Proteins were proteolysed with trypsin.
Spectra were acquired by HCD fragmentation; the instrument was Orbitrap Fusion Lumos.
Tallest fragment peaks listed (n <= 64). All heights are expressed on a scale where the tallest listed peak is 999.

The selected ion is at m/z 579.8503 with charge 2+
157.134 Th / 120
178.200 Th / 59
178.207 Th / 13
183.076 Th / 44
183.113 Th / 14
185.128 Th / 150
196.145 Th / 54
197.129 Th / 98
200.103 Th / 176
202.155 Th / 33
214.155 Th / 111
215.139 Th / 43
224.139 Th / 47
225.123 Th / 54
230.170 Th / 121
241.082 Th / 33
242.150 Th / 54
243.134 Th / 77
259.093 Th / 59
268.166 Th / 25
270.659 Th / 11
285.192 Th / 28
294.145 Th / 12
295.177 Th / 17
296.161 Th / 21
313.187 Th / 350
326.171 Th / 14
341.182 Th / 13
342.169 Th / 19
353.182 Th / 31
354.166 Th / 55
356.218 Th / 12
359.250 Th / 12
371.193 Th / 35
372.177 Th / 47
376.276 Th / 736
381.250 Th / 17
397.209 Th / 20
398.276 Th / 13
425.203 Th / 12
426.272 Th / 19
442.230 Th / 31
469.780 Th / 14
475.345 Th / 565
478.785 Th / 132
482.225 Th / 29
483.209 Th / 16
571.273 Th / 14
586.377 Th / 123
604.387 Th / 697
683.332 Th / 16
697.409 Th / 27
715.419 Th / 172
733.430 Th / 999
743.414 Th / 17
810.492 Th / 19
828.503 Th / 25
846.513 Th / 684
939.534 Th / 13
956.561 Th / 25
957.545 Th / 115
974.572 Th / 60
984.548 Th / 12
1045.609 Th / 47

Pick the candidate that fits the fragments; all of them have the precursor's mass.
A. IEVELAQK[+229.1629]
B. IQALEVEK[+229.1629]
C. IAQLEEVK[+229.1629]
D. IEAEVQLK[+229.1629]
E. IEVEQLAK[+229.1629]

Answer C: IAQLEEVK[+229.1629]. The b and y ions that match come to 3 for A, 8 for B, 10 for C, 3 for D and 3 for E.

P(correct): 99%
What each peak is:
- a2, 157.134
- b2, 185.128
- int(AQ), 200.103
- int(QL-28), 214.155
- int(LE-28), 215.139
- int(LE-18), 225.123
- tag ion, 230.170
- int(EE-18), 241.082
- int(QL), 242.150
- int(LE), 243.134
- int(EE), 259.093
- a3, 285.192
- b3-18, 295.177
- b3-17, 296.161
- b3, 313.187
- int(QLE-18), 353.182
- int(LEE-18), 354.166
- y1-17, 359.250
- int(QLE), 371.193
- int(LEE), 372.177
- y1, 376.276
- a4, 398.276
- b4, 426.272
- int(AQLE), 442.230
- y2, 475.345
- y6-18^2, 478.785
- y3-18, 586.377
- y3, 604.387
- y4-18, 715.419
- y4, 733.430
- y5-18, 828.503
- y5, 846.513
- y6-18, 956.561
- y6-17, 957.545
- y6, 974.572
- y7, 1045.609